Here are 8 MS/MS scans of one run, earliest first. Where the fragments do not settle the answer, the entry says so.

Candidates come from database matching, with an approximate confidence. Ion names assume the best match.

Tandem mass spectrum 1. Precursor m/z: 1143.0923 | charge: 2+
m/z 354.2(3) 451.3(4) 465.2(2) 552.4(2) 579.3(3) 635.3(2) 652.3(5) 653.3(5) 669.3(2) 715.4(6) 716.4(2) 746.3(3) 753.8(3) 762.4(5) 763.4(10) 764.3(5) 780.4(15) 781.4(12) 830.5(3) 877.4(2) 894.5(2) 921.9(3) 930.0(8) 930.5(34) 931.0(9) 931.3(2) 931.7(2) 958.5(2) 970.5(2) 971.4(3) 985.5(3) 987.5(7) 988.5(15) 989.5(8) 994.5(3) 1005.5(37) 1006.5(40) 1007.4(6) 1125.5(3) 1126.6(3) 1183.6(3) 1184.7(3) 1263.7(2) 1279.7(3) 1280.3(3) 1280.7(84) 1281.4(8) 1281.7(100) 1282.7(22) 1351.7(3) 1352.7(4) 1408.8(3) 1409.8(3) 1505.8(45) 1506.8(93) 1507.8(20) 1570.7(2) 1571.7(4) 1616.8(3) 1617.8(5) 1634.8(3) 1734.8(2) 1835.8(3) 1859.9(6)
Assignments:
y8 1280.7
y11 1505.8
b10 1005.5
y14^2 930.5
b10-NH3 988.5
b7 780.4
b7-NH3 763.4
b10-NH3 13C 989.5
b10-H2O 987.5
y3 715.4
b7-NH3 13C 764.3
b7-H2O 762.4
b6 652.3
y1 451.3
y4 830.5
y9 1351.7
y7 1183.6
y10 13C 1409.8
y10 1408.8
y12-NH3 1616.8
y7 13C 1184.7
y3 13C 716.4
y2 552.4
b6-NH3 635.3
b8 877.4
y8-NH3 1263.7
y5 958.5
b15 1570.7
ID: IGQQPQQPGAPPQQDYTK[TMTpro] (secure)
PTMs: a TMTpro tag on K18 | Monoisotopic mass: 2284.1772 Da | Precursor error: -3.2 ppm | From protein: Far upstream element-binding protein 2 (KHSRP, Q92945) | Species: Homo sapiens | Observed mass: 2284.170 Da | Residues whose order the peaks leave open: I1-Q4, P5-Q6, P12-Q13

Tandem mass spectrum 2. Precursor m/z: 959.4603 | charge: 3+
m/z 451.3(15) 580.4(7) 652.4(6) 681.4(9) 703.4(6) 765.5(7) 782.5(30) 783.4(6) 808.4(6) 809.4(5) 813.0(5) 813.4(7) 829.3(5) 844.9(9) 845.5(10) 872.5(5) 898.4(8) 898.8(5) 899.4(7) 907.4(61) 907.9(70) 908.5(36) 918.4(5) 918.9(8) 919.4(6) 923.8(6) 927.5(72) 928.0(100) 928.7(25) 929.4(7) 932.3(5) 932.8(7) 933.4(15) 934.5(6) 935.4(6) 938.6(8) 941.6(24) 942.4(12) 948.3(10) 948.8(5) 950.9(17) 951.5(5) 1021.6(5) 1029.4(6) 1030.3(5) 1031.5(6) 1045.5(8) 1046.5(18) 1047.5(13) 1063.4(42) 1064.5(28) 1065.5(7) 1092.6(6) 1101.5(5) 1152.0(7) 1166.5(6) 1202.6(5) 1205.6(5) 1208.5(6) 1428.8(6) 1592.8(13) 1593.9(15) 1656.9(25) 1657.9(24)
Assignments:
y14^2 907.9
b9 1063.4
y4 782.5
b9 13C 1064.5
b9-NH3 1046.5
y1 451.3
b8-NH3 933.4
b9-NH3 13C 1047.5
y3 681.4
y14-H2O^2 898.4
b9-H2O 1045.5
y2 580.4
y4 13C 783.4
b8-NH3 13C 934.5
b8-H2O 932.3
ID: NAEFLTC[Carbamidomethyl]NIPTSNASNNM[Oxidation]VTTEK[TMTpro] (probable)
PTMs: carbamidomethylation on C7, oxidation on M18 and a TMTpro tag on K23 | Monoisotopic mass: 2875.3653 Da | Precursor error: -2.2 ppm | From protein: Double-stranded RNA-specific adenosine deaminase (ADAR, P55265) | Species: Homo sapiens | Observed mass: 2875.359 Da | Residues whose order the peaks leave open: N1-I9, P10-V19

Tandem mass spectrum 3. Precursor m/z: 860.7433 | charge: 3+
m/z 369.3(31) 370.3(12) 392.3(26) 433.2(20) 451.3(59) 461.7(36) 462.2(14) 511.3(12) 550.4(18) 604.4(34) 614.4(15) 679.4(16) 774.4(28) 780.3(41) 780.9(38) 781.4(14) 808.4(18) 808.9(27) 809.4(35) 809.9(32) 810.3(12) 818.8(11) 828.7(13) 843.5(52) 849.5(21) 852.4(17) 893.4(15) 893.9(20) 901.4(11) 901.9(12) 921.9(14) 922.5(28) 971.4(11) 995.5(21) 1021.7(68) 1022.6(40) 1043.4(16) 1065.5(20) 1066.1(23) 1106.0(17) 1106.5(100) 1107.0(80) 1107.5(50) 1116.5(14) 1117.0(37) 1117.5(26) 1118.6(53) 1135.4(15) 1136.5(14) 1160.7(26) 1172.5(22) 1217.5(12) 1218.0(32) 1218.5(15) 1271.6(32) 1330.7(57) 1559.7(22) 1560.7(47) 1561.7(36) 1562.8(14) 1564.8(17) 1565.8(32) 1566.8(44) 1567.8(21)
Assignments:
b8 1021.7
b9 1118.6
y14^2 780.3
b8 13C 1022.6
b19^2 1117.0
b21^2 1218.0
b7 922.5
b1 392.3
y10-H2O 1117.5
y14 1559.7
b17^2 995.5
y16-H2O^2 849.5
y17^2 893.9
y10 1135.4
b15^2 901.9
ID: [TMTpro]-SIM[Oxidation]AAAGVPVVEGYHGEDQSDQ (probable)
PTMs: a TMTpro tag on the N-terminus and oxidation on M3 | Monoisotopic mass: 2579.2134 Da | Precursor error: -2.1 ppm | From protein: Methylcrotonoyl-CoA carboxylase subunit alpha, mitochondrial (MCCC1, Q96RQ3) | Species: Homo sapiens | Observed mass: 2579.208 Da | Specificity: one end was not made by the enzyme | Residues whose order the peaks leave open: I2-A5, A6-G7, V10-E12, G13-H15, G16-E17, D18-Q19, S20-D21

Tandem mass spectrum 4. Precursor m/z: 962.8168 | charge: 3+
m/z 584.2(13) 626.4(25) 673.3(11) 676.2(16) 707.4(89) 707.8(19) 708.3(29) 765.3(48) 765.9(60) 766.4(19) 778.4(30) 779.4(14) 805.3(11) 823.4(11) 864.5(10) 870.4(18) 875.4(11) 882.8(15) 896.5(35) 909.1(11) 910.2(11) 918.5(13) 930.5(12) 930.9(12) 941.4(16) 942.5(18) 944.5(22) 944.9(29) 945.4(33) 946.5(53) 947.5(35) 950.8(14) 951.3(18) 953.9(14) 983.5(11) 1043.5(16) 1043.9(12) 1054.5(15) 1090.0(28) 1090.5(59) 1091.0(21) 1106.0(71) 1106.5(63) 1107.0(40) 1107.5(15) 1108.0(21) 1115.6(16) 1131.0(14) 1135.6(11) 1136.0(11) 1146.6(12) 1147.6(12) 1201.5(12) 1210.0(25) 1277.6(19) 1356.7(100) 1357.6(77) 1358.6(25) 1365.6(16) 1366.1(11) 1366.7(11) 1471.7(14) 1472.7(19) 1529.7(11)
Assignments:
y11 1356.7
b4 707.4
y11 13C 1357.6
b12^2 765.9
y19^2 1090.5
b7 946.5
b7 13C 947.5
b5 778.4
y5 626.4
b10 1277.6
b11^2 707.8
y7 870.4
b8 1043.5
y18^2 1054.5
b18^2 1131.0
b5 13C 779.4
y12 1471.7
a7 918.5
y20^2 1147.6
y9 1146.6
y8 983.5
b6 875.4
b12 1529.7
ID: [TMTpro]-SISDAPAPAYHDPLYLEDQVSHR at M+1 (secure)
PTMs: a TMTpro tag on the N-terminus | Monoisotopic mass: 2884.4316 Da | From protein: Receptor expression-enhancing protein 4 (REEP4, Q9H6H4) | Species: Homo sapiens | Observed mass: 2885.429 Da (M+1 peak) | Residues whose order the peaks leave open: S1-S3, A9-Y10, P13-L14, E17-D18, Q19-R23

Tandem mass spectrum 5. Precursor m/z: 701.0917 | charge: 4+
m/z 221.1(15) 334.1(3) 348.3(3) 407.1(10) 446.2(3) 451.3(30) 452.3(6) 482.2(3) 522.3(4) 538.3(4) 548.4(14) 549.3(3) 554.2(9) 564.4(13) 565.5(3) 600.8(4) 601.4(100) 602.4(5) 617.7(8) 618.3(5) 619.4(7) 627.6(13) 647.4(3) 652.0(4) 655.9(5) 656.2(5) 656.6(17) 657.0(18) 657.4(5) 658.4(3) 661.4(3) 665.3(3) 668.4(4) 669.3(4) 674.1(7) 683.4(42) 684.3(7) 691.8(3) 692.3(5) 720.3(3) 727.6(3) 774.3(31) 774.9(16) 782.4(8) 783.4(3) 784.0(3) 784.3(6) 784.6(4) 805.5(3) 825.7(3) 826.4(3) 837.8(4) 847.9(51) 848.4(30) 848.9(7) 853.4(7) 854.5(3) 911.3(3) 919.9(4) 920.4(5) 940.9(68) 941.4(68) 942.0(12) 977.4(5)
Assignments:
y1 451.3
b3 548.4
y2 564.4
y1 13C 452.3
y2 13C 565.5
b3 13C 549.3
y3 727.6
a1 348.3
b5 805.5
ID: [TMTpro]-AGDQEEESC[Carbamidomethyl]EFSSALEYLK[TMTpro] at M+1 (favoured)
Observed mass: 2800.338 Da (M+1 peak)

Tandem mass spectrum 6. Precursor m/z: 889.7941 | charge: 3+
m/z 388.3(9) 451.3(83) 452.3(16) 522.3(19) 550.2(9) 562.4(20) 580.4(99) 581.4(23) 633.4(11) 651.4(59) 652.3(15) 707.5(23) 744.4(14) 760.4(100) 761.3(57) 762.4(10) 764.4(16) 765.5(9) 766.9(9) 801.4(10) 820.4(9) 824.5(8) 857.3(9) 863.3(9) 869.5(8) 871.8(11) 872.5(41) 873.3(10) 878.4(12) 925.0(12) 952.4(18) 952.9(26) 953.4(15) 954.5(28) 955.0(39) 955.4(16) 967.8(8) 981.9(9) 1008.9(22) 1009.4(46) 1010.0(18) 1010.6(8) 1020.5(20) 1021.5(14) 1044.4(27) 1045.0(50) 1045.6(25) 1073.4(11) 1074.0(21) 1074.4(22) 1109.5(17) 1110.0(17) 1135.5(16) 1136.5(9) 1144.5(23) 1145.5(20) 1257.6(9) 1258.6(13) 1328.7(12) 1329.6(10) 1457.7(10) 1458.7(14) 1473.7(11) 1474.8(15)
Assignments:
b7 760.4
y2 580.4
y1 451.3
y3 651.4
b7 13C 761.3
b18^2 1009.4
y14^2 955.0
b19^2 1044.4
b17^2 952.9
y2 13C 581.4
b9 1020.5
y2-H2O 562.4
b10 1135.5
y1 13C 452.3
y4 764.4
y3 13C 652.3
b9 13C 1021.5
b13 1473.7
y3-H2O 633.4
b8 857.3
b10 13C 1136.5
y4 13C 765.5
y11^2 766.9
b5 550.2
y12^2 824.5
ID: TYLGDPIPYDPQITAEELAEK[TMTpro] (secure)
PTMs: a TMTpro tag on K21 | Monoisotopic mass: 2666.3652 Da | Precursor error: -1.8 ppm | From protein: DGAT1/2-independent enzyme synthesizing storage lipids (TMEM68, Q96MH6) | Species: Homo sapiens | Observed mass: 2666.360 Da | Residues whose order the peaks leave open: T1-D5, P6-I7, P11-I13, T14-E17

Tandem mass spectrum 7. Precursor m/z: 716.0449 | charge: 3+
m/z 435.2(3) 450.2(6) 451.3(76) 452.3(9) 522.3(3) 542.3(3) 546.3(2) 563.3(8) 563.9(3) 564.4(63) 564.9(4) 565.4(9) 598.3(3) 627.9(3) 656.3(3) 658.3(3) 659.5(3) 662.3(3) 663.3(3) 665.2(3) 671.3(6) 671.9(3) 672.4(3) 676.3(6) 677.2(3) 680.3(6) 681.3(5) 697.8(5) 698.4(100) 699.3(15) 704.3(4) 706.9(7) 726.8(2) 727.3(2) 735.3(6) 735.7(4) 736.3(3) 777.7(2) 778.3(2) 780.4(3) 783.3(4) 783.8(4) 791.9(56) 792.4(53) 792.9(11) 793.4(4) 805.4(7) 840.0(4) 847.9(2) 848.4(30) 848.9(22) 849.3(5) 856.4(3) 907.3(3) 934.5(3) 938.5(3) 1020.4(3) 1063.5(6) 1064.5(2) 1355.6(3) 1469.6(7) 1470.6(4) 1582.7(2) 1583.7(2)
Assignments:
y1 451.3
y2 564.4
b13^2 791.9
b14^2 848.4
y1 13C 452.3
b5 563.3
b12 1469.6
b7 805.4
b6 676.3
y8^2 671.3
b9 1063.5
b12 13C 1470.6
b6 13C 677.2
b11 1355.6
b8 934.5
y11^2 856.4
y6^2 542.3
b4 435.2
b13 1582.7
b9 13C 1064.5
b13 13C 1583.7
ID: SAIYQLEEEYENLLK[TMTpro] (secure)
PTMs: a TMTpro tag on K15 | Monoisotopic mass: 2145.1166 Da | Precursor error: -1.7 ppm | From protein: Desmoplakin (DSP, P15924) | Species: Homo sapiens | Observed mass: 2145.113 Da | Residues whose order the peaks leave open: S1-Y4, Y10-E11

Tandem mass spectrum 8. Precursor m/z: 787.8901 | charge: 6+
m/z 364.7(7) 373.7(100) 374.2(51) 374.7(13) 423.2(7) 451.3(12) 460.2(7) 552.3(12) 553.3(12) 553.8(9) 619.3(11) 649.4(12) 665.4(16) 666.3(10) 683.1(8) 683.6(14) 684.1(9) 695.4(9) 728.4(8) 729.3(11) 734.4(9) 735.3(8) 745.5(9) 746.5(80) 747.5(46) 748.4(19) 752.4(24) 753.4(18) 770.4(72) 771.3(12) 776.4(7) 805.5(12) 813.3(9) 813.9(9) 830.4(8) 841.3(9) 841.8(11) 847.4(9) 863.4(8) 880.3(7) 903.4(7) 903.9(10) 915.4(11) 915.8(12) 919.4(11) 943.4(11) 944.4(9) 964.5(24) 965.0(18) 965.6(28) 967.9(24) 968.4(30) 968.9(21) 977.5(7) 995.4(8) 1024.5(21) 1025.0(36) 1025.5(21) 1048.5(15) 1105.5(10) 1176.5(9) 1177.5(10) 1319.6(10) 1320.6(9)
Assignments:
y4^2 373.7
y4 746.5
y4 13C 747.5
y1 451.3
y2 552.3
y3 649.4
b5 805.5
b7 919.4
b3 619.3
b8 1105.5
b10 1319.6
b10 13C 1320.6
y4-H2O 728.4
y4-H2O^2 364.7
y5^2 423.2
b14^2 903.4
b7^2 460.2
ID: [TMTpro]-GQEEGGGWDVEEDLELPPELDISPGAAGGAEDGFFVPPTK[TMTpro] at M+2 (probable)
PTMs: a TMTpro tag on the N-terminus and a TMTpro tag on K40 | Monoisotopic mass: 4719.3001 Da | From protein: Coatomer subunit alpha (COPA, P53621) | Species: Homo sapiens | Observed mass: 4721.297 Da (M+2 peak) | Residues whose order the peaks leave open: G1-E3, E4-G5, D9-V10, E11-L14, E15-F35

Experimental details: The sample was prepared from Homo sapiens. Chemical proteomic (activity-based protein profiling) study of bicyclopyrrolidine acrylamide stereoprobes to find proteins they engage stereoselectively in human cancer cells, leading to a TRMT112 ligand that acts only in the METTL5 complex. These runs are fractions of one TMT multiplex from protein-directed ABPP in Ramos cells pretreated with non-alkyne competitors or DMSO and then with stereomatched alkyne probes. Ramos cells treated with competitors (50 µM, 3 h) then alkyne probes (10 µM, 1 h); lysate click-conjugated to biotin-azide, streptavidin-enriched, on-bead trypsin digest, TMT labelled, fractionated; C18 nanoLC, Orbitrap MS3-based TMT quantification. Conditions of this sample: strain: Ramos; material: cells; extract: streptavidin enrichment of probe-labelled proteins (protein-directed ABPP); method: TMT multiplex, MS3, Orbitrap; multiplexed conditions: DMSO or competitors FWG-1A, FWG-1B, FWG-2A, FWG-2B (50 µM, 3 h) followed by alkyne probes FWG-3A, FWG-3B, FWG-4A, FWG-4B (10 µM, 1 h); fraction: 05. Proteins were proteolysed with trypsin. Spectra were acquired by CID fragmentation. Fragment masses are of low resolution, good to about 0.5 m/z.